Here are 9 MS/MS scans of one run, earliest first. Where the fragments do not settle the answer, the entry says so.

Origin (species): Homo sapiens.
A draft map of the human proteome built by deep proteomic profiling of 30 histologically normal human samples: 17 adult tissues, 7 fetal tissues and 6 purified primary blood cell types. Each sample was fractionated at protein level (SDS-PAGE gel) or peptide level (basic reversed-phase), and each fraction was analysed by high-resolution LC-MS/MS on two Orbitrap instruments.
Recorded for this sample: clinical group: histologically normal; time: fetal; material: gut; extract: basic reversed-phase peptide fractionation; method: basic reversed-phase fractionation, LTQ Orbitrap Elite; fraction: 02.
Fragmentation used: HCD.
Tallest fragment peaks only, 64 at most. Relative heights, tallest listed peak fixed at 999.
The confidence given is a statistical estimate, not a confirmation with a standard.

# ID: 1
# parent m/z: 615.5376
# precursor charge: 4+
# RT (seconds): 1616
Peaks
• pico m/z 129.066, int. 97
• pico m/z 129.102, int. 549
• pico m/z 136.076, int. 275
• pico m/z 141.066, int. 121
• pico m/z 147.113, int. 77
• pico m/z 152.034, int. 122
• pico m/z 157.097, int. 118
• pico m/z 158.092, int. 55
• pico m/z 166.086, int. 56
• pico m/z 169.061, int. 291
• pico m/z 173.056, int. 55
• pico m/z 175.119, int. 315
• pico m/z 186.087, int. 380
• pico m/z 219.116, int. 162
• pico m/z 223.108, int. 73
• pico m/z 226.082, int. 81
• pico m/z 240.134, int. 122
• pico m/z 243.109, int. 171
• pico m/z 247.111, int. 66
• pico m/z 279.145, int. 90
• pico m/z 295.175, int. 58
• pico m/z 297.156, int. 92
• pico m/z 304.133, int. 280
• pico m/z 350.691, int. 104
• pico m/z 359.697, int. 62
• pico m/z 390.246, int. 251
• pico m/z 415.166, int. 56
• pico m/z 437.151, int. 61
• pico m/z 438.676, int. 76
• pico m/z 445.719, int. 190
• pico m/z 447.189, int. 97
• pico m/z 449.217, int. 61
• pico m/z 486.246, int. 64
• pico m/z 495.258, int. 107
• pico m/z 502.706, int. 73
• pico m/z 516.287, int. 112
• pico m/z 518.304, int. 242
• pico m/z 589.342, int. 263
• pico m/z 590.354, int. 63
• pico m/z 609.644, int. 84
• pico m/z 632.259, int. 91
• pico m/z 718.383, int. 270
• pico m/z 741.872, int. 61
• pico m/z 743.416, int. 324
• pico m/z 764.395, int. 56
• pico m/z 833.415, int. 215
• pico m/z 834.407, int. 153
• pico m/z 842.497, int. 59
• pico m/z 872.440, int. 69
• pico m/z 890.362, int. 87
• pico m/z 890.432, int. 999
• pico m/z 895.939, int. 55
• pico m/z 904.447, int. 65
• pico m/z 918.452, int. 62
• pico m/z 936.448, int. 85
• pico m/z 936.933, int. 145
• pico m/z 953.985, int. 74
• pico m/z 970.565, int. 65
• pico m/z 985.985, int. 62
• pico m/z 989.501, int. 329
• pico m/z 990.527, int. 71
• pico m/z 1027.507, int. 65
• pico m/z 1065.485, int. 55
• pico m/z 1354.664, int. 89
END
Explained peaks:
175.119 → y1
390.246 → y3
518.304 → y4
589.342 → y5
295.175 → y5(2+)
718.383 → y6
359.697 → y6(2+)
240.134 → y6(3+)
833.415 → y7
890.432 → y8
445.719 → y8(2+)
989.501 → y9
495.258 → y9(2+)
186.087 → b2
350.691 → y6-H2O(2+)
486.246 → y9-H2O(2+)
169.061 → b2-NH3
415.166 → b4-NH3
158.092 → a2
129.102 → internal GV-CO
157.097 → internal GV
173.056 → internal GD
219.116 → internal VM(+15.99)-CO
247.111 → internal VM(+15.99)
304.133 → internal GVM(+15.99)
136.076 → imm. Y
Best candidate: QGVM(+15.99)VGMGQKDC(+57.02)YVGDEAQSKR, 0.80 / QGVMVGM(+15.99)GQKDC(+57.02)YVGDEAQSKR, 0.10

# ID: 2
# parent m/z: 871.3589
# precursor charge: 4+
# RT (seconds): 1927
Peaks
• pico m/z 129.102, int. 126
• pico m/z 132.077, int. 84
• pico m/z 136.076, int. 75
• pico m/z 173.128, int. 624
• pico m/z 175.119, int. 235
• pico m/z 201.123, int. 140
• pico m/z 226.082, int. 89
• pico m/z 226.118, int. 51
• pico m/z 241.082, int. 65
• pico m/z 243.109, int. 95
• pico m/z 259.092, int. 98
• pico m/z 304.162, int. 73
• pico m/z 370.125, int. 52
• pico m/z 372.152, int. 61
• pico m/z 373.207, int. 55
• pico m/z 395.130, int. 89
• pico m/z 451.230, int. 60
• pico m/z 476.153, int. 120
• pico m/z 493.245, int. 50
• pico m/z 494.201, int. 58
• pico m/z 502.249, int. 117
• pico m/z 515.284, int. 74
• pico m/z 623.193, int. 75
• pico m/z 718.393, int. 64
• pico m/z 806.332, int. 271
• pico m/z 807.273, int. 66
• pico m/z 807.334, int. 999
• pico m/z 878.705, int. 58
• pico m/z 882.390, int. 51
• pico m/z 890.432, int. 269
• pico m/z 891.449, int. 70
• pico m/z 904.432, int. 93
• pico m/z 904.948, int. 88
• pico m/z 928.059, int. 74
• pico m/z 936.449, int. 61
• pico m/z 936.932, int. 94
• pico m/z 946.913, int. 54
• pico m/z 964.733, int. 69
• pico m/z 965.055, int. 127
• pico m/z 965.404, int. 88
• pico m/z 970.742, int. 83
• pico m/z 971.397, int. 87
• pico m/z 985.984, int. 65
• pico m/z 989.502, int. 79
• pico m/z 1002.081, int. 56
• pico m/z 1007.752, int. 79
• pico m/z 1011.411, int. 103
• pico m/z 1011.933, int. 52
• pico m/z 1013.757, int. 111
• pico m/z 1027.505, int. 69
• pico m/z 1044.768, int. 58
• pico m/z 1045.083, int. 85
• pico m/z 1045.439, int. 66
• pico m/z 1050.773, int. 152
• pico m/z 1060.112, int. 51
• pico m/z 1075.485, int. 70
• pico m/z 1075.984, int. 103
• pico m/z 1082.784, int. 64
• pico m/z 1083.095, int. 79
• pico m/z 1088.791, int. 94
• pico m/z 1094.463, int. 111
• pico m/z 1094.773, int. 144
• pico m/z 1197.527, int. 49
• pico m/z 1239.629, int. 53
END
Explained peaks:
175.119 → y1
304.162 → y2
373.207 → y5(2+)
502.249 → y7(2+)
1011.411 → y15(2+)
201.123 → b2
493.245 → y7-H2O(2+)
173.128 → a2
372.152 → internal NQE
Best candidate: SLNQEEEEEEDKEEEEEEEDEERREER with an M+1 precursor, 0.90

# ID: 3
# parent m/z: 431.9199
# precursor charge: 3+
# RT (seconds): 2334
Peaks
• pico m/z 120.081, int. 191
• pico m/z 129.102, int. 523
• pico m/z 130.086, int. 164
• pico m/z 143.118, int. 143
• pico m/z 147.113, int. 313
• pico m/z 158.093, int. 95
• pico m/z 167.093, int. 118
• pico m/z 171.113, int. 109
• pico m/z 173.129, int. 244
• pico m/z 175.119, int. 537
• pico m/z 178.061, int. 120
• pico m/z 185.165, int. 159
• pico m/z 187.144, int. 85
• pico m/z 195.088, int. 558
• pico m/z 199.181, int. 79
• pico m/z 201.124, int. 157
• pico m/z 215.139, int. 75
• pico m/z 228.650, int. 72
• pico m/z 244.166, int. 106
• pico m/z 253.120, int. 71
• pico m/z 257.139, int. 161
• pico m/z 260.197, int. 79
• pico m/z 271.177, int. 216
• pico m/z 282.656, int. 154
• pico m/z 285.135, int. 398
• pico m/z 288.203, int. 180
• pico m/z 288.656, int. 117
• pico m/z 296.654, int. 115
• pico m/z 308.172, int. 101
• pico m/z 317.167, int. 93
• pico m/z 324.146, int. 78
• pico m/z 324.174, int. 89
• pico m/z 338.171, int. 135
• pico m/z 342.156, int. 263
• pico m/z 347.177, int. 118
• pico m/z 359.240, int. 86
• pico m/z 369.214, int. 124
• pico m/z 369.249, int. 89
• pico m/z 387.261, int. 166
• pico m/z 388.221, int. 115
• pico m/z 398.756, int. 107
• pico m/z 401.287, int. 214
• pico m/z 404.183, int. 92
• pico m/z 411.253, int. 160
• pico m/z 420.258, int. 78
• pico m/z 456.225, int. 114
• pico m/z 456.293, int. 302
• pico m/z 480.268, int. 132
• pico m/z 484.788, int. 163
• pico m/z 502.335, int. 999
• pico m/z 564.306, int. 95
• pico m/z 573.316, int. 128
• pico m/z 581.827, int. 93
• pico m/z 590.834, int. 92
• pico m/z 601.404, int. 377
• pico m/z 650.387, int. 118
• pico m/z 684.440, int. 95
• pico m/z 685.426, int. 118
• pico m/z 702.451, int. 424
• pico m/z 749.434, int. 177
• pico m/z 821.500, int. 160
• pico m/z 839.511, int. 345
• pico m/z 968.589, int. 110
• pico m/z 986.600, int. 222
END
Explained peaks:
175.119 → y1
288.203 → y2
401.287 → y3
502.335 → y4
601.404 → y5
702.451 → y6
839.511 → y7
420.258 → y7(2+)
590.834 → y10(2+)
171.113 → b2
308.172 → b3
296.654 → b5(2+)
347.177 → b6(2+)
158.093 → y1-NH3
271.177 → y2-NH3
684.440 → y6-H2O
685.426 → y6-NH3
821.500 → y7-H2O
411.253 → y7-H2O(2+)
484.788 → y8-H2O(2+)
581.827 → y10-H2O(2+)
338.171 → b6-H2O(2+)
143.118 → a2
167.093 → internal GH-CO
173.129 → internal TV-CO
187.144 → internal TL-CO
195.088 → internal GH
201.124 → internal TV
215.139 → internal TL
257.139 → internal HF-CO
285.135 → internal HF
342.156 → internal GHF
120.081 → imm. F
Best candidate: LGHFHTVTLLR, 0.99

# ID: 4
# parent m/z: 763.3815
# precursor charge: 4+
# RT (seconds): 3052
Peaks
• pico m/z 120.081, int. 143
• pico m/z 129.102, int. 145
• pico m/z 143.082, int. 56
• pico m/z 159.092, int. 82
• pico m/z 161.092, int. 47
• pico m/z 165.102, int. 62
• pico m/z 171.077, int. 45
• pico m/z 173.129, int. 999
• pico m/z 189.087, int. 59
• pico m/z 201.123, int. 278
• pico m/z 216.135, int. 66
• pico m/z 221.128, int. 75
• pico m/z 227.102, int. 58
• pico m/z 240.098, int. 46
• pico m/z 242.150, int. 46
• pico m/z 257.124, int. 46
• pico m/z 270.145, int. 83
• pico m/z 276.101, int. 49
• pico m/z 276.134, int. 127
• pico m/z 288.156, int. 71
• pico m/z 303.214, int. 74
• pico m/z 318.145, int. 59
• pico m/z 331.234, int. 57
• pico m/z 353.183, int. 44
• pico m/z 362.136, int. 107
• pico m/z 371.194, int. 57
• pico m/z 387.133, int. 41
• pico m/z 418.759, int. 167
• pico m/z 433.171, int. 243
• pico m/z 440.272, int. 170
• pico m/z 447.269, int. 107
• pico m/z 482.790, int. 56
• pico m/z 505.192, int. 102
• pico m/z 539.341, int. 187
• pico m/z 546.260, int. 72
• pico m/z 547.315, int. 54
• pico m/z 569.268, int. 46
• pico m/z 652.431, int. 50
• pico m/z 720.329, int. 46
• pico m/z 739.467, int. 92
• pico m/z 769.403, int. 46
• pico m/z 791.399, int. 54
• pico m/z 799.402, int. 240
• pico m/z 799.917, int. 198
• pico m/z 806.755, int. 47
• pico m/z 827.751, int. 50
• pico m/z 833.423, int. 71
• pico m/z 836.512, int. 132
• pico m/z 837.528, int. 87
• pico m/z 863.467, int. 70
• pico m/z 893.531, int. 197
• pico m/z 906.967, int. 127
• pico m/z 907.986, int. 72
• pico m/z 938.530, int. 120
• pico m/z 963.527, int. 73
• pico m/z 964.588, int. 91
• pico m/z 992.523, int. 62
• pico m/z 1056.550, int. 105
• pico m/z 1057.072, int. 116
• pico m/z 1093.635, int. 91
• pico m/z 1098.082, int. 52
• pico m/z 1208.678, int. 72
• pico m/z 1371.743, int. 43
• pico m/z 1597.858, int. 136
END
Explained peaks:
303.214 → y2
440.272 → y3
539.341 → y4
652.431 → y5
739.467 → y6
836.512 → y7
418.759 → y7(2+)
893.531 → y8
447.269 → y8(2+)
482.790 → y9(2+)
547.315 → y10(2+)
799.402 → y14(2+)
906.967 → y16(2+)
1056.550 → y18(2+)
201.123 → b2
288.156 → b3
129.102 → y1-H2O
270.145 → b3-H2O
371.194 → b4-H2O
173.129 → a2
161.092 → internal ST-CO
171.077 → internal ST-H2O
189.087 → internal ST
216.135 → internal SK
227.102 → internal PE
257.124 → internal QQ
276.101 → internal QM(+15.99)
276.134 → internal FQ
505.192 → internal PEYD
120.081 → imm. F
159.092 → imm. W
Best candidate: SLSTFQQM(+15.99)WISKPEYDEAGPSIVHRK, 0.99

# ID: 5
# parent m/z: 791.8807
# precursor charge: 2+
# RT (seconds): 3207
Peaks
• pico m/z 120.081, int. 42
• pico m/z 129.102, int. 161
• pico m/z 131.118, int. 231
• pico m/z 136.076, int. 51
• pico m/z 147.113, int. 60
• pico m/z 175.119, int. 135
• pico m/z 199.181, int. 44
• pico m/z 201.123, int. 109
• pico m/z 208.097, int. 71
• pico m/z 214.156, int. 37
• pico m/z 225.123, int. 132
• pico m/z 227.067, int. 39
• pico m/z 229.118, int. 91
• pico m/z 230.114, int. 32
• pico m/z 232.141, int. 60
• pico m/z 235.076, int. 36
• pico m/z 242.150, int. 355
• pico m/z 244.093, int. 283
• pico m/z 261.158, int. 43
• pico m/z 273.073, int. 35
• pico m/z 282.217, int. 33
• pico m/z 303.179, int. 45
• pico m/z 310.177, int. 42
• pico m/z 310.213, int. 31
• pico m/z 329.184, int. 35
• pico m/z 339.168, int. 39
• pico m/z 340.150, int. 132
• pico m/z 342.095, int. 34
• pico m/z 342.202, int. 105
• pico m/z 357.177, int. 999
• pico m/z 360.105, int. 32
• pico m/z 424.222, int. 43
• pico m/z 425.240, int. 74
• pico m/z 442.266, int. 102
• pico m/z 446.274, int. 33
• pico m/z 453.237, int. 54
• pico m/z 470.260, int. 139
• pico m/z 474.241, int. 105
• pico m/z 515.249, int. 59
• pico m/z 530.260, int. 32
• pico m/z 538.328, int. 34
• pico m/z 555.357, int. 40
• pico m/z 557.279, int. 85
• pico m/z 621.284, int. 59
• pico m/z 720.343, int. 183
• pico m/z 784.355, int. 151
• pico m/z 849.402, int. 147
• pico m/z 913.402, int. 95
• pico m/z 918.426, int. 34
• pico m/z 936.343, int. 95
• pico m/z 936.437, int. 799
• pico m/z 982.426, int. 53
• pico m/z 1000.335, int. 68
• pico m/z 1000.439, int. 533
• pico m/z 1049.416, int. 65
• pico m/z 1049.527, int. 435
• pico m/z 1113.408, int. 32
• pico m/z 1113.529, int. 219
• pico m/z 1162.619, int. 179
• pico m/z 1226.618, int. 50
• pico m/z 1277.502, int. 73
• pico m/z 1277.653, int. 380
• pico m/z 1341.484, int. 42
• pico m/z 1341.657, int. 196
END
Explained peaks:
175.119 → y1
232.141 → y2
303.179 → y3
474.241 → y5
621.284 → y6
242.150 → b2
357.177 → b3
470.260 → b4
557.279 → y6-CH4SO
720.343 → y7-CH4SO
225.123 → b2-NH3
339.168 → b3-H2O
340.150 → b3-NH3
453.237 → b4-NH3
214.156 → a2
329.184 → a3
442.266 → a4
342.202 → internal DLL
136.076 → imm. Y
Best candidate: LQDLLSEYM(+15.99)GNAGR, 0.99

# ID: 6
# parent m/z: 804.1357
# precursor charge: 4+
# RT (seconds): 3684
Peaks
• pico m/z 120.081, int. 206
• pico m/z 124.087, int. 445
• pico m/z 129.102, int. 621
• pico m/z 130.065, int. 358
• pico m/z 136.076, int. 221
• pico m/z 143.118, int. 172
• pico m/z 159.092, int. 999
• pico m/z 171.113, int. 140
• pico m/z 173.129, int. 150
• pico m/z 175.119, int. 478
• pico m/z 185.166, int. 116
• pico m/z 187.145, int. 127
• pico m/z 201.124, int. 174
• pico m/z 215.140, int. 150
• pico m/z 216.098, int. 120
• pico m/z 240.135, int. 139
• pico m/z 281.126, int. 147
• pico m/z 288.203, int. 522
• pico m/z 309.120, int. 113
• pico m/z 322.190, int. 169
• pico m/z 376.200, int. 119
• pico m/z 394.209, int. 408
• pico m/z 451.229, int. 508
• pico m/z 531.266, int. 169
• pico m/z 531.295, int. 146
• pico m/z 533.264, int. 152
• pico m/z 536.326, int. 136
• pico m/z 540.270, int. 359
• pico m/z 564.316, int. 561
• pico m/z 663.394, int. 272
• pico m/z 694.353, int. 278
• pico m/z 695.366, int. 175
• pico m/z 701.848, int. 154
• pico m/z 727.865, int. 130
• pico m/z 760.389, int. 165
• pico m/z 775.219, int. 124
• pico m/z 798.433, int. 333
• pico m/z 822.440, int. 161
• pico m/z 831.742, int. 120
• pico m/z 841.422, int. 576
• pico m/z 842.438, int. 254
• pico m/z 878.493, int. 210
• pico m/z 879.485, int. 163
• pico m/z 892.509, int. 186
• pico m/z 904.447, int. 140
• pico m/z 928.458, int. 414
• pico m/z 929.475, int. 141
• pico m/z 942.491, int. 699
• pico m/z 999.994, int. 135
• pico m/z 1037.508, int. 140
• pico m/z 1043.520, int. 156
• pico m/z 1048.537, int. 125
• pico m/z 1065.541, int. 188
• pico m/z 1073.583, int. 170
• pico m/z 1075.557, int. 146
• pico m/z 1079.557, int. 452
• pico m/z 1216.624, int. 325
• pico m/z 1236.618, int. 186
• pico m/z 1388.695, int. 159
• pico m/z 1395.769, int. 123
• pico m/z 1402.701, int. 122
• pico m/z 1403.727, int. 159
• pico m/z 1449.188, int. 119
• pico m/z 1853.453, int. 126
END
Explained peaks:
175.119 → y1
288.203 → y2
531.295 → y4
694.353 → y5
841.422 → y6
942.491 → y7
540.270 → y8(2+)
1402.701 → y10
701.848 → y10(2+)
822.440 → y12(2+)
663.394 → b6
878.493 → b8
531.266 → y8-H2O(2+)
215.140 → a2
120.081 → imm. F
136.076 → imm. Y
159.092 → imm. W
Best candidate: IEHGIITNWDDM(+15.99)EKIWHHTFYNELR, 0.90

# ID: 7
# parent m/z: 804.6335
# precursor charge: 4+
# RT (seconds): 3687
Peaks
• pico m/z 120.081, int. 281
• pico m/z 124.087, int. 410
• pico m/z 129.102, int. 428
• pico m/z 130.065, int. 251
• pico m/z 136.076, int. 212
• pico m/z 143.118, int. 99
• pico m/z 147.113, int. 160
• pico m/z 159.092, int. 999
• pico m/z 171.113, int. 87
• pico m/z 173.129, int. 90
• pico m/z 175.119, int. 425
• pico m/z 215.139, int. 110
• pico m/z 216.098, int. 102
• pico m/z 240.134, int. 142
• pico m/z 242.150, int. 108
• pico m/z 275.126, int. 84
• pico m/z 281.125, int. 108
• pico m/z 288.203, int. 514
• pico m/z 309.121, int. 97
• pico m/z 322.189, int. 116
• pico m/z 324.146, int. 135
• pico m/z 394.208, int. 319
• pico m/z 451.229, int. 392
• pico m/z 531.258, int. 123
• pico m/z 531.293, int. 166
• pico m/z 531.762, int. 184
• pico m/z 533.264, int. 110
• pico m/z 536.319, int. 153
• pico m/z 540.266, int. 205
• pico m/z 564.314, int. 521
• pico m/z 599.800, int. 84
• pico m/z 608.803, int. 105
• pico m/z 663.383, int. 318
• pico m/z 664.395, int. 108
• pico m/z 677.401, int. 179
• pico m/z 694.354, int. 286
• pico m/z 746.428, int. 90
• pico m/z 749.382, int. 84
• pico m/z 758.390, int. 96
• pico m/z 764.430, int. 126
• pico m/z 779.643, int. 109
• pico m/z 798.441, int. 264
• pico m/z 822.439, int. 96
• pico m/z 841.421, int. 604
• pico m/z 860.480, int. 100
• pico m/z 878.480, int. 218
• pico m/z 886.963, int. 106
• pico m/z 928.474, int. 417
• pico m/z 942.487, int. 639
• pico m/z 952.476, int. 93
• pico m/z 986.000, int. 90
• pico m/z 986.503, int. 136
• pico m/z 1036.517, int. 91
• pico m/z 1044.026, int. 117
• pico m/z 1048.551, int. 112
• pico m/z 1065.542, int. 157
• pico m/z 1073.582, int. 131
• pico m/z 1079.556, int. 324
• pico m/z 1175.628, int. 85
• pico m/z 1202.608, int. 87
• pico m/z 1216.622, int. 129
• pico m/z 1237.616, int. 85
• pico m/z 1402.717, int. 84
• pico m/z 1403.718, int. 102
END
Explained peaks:
175.119 → y1
288.203 → y2
531.293 → y4
694.354 → y5
841.421 → y6
942.487 → y7
1079.556 → y8
540.266 → y8(2+)
608.803 → y9(2+)
758.390 → y11(2+)
822.439 → y12(2+)
886.963 → y13(2+)
952.476 → y14(2+)
531.258 → y8-H2O(2+)
531.762 → y8-NH3(2+)
599.800 → y9-H2O(2+)
749.382 → y11-H2O(2+)
120.081 → imm. F
136.076 → imm. Y
159.092 → imm. W
Best candidate: MEHGIITNWDDMEKIWHHTFYNELR, 0.90

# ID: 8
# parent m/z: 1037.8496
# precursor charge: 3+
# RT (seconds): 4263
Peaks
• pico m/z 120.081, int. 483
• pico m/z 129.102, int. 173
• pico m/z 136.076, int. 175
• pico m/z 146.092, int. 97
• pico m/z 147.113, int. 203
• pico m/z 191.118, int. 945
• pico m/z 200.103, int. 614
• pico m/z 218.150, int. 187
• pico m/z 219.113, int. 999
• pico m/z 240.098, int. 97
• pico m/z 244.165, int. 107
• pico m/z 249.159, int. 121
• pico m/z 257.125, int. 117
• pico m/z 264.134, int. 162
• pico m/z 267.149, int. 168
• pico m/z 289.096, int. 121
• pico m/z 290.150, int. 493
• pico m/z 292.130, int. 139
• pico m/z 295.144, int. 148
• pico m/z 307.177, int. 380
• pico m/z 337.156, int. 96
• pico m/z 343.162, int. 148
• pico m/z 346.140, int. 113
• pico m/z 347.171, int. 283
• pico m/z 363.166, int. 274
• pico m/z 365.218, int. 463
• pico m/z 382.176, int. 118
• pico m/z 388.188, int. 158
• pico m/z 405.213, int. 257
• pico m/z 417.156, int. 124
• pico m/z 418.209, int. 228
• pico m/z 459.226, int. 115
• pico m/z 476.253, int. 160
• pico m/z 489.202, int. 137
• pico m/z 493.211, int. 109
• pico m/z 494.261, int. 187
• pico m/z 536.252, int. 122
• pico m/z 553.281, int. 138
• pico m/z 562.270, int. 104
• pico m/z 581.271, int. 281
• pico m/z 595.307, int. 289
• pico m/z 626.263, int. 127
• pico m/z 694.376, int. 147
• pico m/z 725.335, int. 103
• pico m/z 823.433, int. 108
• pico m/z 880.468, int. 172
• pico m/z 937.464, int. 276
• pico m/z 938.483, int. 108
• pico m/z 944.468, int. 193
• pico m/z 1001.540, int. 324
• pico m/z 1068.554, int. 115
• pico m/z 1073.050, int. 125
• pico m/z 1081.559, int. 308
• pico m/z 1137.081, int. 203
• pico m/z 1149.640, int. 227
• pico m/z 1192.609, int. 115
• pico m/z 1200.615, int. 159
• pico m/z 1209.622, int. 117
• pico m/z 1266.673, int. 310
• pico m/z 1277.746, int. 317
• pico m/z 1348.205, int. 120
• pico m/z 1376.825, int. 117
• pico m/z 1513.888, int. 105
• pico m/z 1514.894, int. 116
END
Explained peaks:
147.113 → y1
218.150 → y2
365.218 → y3
494.261 → y4
595.307 → y5
694.376 → y6
937.464 → y8
219.113 → b2
290.150 → b3
418.209 → b4
581.271 → b5
129.102 → y1-H2O
476.253 → y4-H2O
191.118 → a2
553.281 → a5
200.103 → internal AQ
257.125 → internal QQ
264.134 → internal QY-CO
289.096 → internal QC(+57.02)
292.130 → internal QY
343.162 → internal VNE
347.171 → internal FAQ
363.166 → internal AQY
405.213 → internal QYL
417.156 → internal QQC(+57.02)
489.202 → internal PFED
120.081 → imm. F
136.076 → imm. Y
Best candidate: AFAQYLQQC(+57.02)PFEDHVKLVNEVTEFAK, 0.90

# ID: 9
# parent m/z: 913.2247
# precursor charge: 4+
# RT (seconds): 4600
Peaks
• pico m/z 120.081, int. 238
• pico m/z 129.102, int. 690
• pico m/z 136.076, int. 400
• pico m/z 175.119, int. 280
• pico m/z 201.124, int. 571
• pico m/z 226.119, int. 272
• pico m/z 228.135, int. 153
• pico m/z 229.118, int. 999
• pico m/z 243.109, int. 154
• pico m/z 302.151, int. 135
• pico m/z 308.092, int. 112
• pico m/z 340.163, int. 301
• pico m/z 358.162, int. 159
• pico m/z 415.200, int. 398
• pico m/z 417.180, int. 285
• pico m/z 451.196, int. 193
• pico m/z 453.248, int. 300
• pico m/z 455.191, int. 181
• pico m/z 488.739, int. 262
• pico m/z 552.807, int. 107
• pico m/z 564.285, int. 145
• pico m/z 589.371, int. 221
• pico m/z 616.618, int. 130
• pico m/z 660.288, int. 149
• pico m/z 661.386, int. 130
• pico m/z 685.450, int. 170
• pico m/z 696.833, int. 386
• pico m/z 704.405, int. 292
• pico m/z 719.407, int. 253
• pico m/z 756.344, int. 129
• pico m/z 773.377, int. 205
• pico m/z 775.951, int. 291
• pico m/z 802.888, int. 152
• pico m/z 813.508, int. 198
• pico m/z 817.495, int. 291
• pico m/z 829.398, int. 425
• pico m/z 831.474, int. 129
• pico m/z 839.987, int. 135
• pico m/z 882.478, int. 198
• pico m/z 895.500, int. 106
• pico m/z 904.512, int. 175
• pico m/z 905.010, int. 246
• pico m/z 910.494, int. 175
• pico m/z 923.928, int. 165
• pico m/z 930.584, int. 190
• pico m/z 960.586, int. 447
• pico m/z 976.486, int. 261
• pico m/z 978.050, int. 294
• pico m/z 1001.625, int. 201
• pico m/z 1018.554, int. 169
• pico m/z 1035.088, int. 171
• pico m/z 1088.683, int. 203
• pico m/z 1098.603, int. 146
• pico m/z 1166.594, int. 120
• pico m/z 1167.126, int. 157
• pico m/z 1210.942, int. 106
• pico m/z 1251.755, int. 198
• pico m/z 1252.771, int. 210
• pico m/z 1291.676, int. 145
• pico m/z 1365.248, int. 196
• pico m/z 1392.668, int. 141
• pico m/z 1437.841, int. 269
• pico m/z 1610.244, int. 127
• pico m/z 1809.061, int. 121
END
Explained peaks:
175.119 → y1
685.450 → y6
813.508 → y7
960.586 → y8
1088.683 → y9
1251.755 → y10
719.407 → y12(2+)
775.951 → y13(2+)
839.987 → y14(2+)
904.512 → y15(2+)
978.050 → y16(2+)
229.118 → b2
358.162 → b3
831.474 → y14-NH3(2+)
895.500 → y15-H2O(2+)
1291.676 → y21-NH3(2+)
201.124 → a2
340.163 → internal PQN
453.248 → internal PQNL
120.081 → imm. F
136.076 → imm. Y
905.010 → y15(2+) iso1
Best candidate: VEEPQNLIKQNC(+57.02)ELFEQLGEYKFQNALLVR, 0.60 / something else, 0.40